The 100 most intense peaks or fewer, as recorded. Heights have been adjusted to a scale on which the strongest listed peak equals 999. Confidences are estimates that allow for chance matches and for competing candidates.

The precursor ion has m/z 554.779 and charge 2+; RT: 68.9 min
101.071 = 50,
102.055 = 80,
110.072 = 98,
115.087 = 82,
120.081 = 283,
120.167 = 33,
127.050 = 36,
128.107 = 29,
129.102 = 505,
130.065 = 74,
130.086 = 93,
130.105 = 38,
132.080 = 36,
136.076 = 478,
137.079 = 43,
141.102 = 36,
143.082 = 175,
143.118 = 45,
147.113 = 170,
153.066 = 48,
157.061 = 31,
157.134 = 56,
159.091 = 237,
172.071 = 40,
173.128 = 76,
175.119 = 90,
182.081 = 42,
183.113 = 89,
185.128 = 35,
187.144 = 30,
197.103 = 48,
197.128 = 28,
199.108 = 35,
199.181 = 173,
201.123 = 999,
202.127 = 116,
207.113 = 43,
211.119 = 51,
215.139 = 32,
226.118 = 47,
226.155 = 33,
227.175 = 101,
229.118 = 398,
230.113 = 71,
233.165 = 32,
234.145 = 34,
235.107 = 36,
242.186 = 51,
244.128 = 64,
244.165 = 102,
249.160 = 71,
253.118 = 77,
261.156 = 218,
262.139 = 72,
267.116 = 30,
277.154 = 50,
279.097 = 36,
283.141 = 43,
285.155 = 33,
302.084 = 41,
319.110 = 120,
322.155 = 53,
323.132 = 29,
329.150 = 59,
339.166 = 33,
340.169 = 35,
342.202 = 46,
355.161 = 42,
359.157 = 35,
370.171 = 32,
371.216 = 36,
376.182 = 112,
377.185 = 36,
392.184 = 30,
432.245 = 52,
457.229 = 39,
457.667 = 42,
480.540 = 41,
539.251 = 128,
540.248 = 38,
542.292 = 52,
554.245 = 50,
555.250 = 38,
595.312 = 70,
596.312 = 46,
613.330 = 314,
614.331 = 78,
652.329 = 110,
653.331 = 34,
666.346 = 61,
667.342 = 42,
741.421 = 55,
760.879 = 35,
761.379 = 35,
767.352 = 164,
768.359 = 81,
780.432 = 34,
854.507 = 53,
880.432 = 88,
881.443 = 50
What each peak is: y1 +K (147.11); y2 +N (261.16); y3 +D (376.18); y4 +Y (539.25); y5 +I (652.33); y6 +D (767.35); y7 +L (880.43); b2 +DL (229.12); b3 +L (342.20); b4 +D (457.23); y1-H2O (129.10); y1-NH3 (130.09); y2-NH3 (244.13); y3-NH3 (359.16); a2 (201.12); internal DIY (392.18); imm. Y (136.08); y1-H2O isotope (130.11); imm. Y isotope (137.08); a2 isotope (202.13); y3 isotope (377.19); y5 isotope (653.33); y6 isotope (768.36); y7 isotope (881.44)
Interpretation: DLLDIYDNK
Match probability: 0.99
Mods: none
Calculated monoisotopic mass: 1107.5448 Da
Bond coverage: 7 of 8
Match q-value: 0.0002
Observed mass: 1107.543 Da

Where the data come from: The sample was taken from Drosophila melanogaster. Peptides were generated by digestion with trypsin. Instrument: Q Exactive; fragmentation: HCD.